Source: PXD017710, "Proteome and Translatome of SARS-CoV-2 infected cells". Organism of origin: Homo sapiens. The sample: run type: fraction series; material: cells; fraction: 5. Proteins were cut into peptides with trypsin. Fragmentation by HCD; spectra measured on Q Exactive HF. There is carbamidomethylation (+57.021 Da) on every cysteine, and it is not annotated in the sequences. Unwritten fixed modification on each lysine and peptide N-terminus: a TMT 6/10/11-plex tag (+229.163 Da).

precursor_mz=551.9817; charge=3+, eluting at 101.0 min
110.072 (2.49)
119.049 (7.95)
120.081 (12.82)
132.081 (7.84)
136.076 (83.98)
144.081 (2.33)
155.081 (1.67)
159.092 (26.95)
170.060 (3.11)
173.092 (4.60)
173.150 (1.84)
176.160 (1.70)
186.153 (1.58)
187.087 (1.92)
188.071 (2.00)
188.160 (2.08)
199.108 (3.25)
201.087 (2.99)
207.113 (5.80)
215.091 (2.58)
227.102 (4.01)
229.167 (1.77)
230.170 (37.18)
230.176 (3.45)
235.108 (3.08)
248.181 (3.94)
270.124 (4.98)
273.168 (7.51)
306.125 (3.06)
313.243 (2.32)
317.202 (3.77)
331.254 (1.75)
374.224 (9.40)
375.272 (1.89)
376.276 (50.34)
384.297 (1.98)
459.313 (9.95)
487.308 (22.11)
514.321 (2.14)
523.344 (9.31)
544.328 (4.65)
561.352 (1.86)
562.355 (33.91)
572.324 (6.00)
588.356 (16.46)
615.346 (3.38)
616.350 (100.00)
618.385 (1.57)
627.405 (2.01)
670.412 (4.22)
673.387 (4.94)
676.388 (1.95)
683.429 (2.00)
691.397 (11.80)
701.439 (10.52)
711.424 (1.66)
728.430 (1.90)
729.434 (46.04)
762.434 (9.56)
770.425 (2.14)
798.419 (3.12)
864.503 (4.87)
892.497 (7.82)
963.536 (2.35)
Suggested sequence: SGLELYAEWK (99%)
Chemical formula: C72[13C]8H122N14[15N]2O21 | Monoisotopic mass: 1652.9180 Da | Protein: DNA-directed RNA polymerase II subunit RPB1 (POLR2A, P24928) | Residues: 194-203 | Taxon: Homo sapiens | Observed mass: 1652.923 Da | Residues whose order the peaks leave open: none
Labelled peaks:
136.08  immonium Y
159.09  immonium W
173.09  AE-CO internal
201.09  AE internal
207.11  YA-CO internal
230.17  whole tag
235.11  YA internal
273.17  y2-NH3++
317.20  b1
374.22  b2
376.28  y1
459.31  a3
487.31  b3
562.36  y2
588.36  a4
616.35  b4
673.39  y3-H2O
691.40  y3
701.44  a5
711.42  b5-H2O
729.43  b5
762.43  y4
864.50  a6
892.50  b6
963.54  b7